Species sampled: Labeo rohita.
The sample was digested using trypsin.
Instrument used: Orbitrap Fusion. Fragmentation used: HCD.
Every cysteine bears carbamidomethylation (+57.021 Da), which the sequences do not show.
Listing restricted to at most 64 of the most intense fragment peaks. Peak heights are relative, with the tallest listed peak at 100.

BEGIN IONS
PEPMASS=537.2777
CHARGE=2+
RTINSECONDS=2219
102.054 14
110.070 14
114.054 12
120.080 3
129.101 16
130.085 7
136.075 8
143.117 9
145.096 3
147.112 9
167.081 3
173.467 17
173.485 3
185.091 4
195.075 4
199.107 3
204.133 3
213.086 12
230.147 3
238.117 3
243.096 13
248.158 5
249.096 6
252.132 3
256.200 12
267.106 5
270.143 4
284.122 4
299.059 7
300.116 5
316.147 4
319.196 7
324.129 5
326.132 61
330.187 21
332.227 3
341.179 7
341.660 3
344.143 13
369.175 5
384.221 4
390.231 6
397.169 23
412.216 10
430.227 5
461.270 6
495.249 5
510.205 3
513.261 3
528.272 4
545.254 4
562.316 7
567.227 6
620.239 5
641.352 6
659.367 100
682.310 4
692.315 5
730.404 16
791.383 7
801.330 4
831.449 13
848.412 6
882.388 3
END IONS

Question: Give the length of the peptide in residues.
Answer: The peptide is 11 residues long.

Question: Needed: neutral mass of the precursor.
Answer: The expression (m/z − 1.00728) × 2 evaluates to 1072.541 Da.

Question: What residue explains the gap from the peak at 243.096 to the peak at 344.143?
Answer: Taking the difference yields 101.047, in agreement with threonine (T), residue mass 101.048.

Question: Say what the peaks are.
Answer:
- y7, 659.367
- b3-H2O, 326.132
- b4-H2O, 397.169
- y7++, 330.187
- y8, 730.404
- y1-H2O, 129.101
- immonium E, 102.054
- y9, 831.449
- b2, 243.096
- b3, 344.143
- b1, 114.054
- internal-PTAAA, 412.216
- y1, 147.112
- y6, 562.316
- y1-NH3, 130.085
- internal-APTA, 341.179
- y3, 319.196
- y4, 390.231
- y7-H2O, 641.352
- y5, 461.270
- y2, 248.158
- precursor-H2O++, 528.272
- a3, 316.147
- internal-TAP, 270.143
- internal-TAP-H2O, 252.132
- internal-PT, 199.107
- y2-H2O, 230.147
- internal-PTAAAT, 513.261

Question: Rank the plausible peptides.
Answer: (ac)-AETAPTAAATK 0.99

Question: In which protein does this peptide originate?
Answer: Histone H1 (ROHU_007523, A0A498MI03), residues 2 to 12; the same sequence is also encoded elsewhere (other genes: 1).

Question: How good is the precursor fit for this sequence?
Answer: The expected m/z is 537.2773, making the error +0.7 ppm.